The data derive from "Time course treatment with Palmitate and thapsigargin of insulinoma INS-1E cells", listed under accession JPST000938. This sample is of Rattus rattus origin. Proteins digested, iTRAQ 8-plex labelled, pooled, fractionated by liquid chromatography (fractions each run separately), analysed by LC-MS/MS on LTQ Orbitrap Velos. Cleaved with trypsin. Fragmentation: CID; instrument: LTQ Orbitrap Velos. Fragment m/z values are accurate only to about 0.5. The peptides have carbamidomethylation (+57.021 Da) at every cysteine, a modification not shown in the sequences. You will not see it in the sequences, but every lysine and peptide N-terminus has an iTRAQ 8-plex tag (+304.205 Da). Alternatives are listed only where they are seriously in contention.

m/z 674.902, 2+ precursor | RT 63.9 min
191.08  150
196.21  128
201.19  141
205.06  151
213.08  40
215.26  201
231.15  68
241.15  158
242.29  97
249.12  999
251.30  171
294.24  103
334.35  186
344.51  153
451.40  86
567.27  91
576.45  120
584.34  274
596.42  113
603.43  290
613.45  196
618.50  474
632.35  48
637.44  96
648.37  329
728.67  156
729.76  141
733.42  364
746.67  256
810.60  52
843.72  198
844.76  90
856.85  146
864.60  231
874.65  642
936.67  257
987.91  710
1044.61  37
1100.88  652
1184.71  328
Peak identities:
y2 249.12
y5 603.43
b3 618.50
b4 746.67
b5 874.65
b6 987.91
b7 1100.88
y2-H2O 231.15
b4-H2O 728.67
Suggested sequence: SLLQQLLTE
Confidence: 0.99
Mods: only the fixed ones | Formula: C53[13C]7H105N14[15N]O19 | Calculated mass: 1347.7916 Da | Intensity explained: 47% | Bonds covered: 5 of 8 | Stretches of unproven order: S1-L3, T8-E9